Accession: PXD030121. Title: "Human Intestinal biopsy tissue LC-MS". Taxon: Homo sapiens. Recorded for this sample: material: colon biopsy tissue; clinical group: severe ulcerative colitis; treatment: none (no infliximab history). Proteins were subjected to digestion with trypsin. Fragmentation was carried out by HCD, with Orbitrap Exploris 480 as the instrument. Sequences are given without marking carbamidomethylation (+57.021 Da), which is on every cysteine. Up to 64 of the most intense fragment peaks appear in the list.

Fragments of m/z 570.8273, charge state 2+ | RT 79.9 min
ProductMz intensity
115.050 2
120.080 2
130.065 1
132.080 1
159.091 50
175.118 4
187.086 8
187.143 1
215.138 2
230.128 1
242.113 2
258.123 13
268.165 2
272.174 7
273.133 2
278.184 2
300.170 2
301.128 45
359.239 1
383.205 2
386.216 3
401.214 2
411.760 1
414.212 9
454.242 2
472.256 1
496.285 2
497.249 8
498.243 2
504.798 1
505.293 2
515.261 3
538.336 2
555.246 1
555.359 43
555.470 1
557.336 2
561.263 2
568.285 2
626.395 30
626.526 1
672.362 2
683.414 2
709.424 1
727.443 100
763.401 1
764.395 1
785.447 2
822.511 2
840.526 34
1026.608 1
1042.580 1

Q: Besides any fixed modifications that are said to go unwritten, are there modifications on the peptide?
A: Yes, it is modified: carbamylation on the N-terminus.

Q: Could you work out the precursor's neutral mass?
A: 1139.640 Da, i.e. (m/z − 1.00728) × 2.

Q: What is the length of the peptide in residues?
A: The peptide has 10 residues.

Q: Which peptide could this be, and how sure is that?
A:
#1 (+43.01)-AWITAPVALR, 90%

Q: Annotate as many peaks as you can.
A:
115.05 → b1
159.09 → Imm-W
175.12 → y1
187.14 → int IT-CO
215.14 → int IT
268.17 → int APV
272.17 → int WI-CO
273.13 → a2
278.18 → y5++
300.17 → int WI
301.13 → b2
359.24 → y3
383.21 → int WIT-H2O
386.22 → a3
401.21 → int WIT
411.76 → y8-H2O++
414.21 → b3
472.26 → int WITA
497.25 → b4-H2O
504.80 → y9-H2O++
505.29 → y9-NH3++
515.26 → b4
538.34 → y5-NH3
555.36 → y5
568.29 → b5-H2O
626.40 → y6
727.44 → y7
822.51 → y8-H2O
840.53 → y8
1026.61 → y9

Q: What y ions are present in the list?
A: y1, y3, y5, y6, y7, y8 and y9.

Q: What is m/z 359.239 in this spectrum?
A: The ion observed at m/z 359.239 is y3. It represents the last 3 residues (ALR), charge 1+.